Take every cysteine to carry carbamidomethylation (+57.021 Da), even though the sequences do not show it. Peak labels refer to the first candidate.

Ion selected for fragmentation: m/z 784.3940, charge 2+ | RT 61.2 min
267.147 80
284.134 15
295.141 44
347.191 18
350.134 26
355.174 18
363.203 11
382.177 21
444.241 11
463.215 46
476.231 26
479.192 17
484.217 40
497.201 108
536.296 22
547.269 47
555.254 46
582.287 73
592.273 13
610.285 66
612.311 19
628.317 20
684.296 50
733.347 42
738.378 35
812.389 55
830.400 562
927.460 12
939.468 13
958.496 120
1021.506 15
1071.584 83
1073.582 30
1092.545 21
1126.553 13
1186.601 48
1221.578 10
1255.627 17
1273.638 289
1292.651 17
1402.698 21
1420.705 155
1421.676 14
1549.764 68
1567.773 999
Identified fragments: a2 = 267.147 | b2 = 295.141 | y3 = 347.191 | FSD internal = 350.134 | PWA internal = 355.174 | b3 = 382.177 | SDLK internal = 444.241 | FSDL internal = 463.215 | y4 = 476.231 | b4-H2O = 479.192 | PWAE internal = 484.217 | b4 = 497.201 | y9++ = 536.296 | y5 = 547.269 | PWAEA internal = 555.254 | a5 = 582.287 | b5-H2O = 592.273 | b5 = 610.285 | y11-H2O++ = 628.317 | PWAEAE internal = 684.296 | y6 = 733.347 | b6 = 738.378 | y7-H2O = 812.389 | y7 = 830.400 | y8 = 958.496 | b8 = 1021.506 | y9 = 1071.584 | b9 = 1092.545 | y10 = 1186.601 | b10 = 1221.578 | y11-H2O = 1255.627 | y11 = 1273.638 | y12-H2O = 1402.698 | y12 = 1420.705 | b12 = 1421.676 | parent = 1567.773
Sequences that fit:
1. FFSDLKPWAEAEK (0.99)
Modified residues: none; Chemical formula: C75H106N16O21; Precursor mass error: +1.0 ppm; Explained intensity: 94%; Backbone bonds with an ion: 11 of 12; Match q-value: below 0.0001; Stretches of unproven order: A11-E12

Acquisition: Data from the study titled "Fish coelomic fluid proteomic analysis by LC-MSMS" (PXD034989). For digestion, trypsin was used. Acquisition instrument: timsTOF Pro.